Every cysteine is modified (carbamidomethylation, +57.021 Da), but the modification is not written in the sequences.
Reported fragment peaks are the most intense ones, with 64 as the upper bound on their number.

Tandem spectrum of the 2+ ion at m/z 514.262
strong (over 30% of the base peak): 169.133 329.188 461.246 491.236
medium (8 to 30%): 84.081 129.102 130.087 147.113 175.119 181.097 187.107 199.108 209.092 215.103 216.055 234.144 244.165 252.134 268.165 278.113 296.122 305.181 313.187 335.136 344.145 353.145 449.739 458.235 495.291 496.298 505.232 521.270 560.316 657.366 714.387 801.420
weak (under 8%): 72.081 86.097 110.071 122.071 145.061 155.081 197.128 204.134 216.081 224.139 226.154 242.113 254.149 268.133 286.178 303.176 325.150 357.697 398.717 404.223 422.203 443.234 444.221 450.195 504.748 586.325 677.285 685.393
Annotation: y1 = 175.119; y2 = 303.176; y3 = 404.223; y4 = 461.246; y5 = 560.316; y6 = 657.366; y6^2 = 329.188; y7 = 714.387; y7^2 = 357.697; y8 = 801.420; y9^2 = 449.739; y4-H2O = 443.234; y4-NH3 = 444.221; b2-H2O = 209.092; b3-H2O = 296.122; b4-H2O = 353.145; b5-H2O = 450.195; a2 = 199.108; int(SG) = 145.061; int(GP) = 155.081; int(PV-CO) = 169.133; int(PV) = 197.128; int(PSG) = 242.113; int(GPV) = 254.149; imm. V = 72.081
Candidate: EPSGPVGTQR
Match probability: 99%
Modifications: none; Formula: C42H70N14O16; Calculated mass: 1026.5094 Da; Matched intensity: 49%; Cleavages seen: 9 of 9; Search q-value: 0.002; Protein: Rho guanine nucleotide exchange factor 16 (Arhgef16, Q3U5C8); Residues: 241-250; Organism: Mus musculus; Observed mass: 1026.509 Da; Cleavage: one end was not made by the enzyme; Residues the ladder does not order: none

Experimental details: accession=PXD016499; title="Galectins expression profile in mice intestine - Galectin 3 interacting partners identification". Organism(s): Mus musculus. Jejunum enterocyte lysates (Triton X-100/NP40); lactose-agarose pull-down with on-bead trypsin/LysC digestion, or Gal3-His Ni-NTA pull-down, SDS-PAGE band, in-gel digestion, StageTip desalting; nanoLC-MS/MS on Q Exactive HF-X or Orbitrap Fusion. Sample details: strain: C57BL/6; material: jejunum enterocytes. Digestion enzyme: trypsin. Peptides were fragmented with HCD.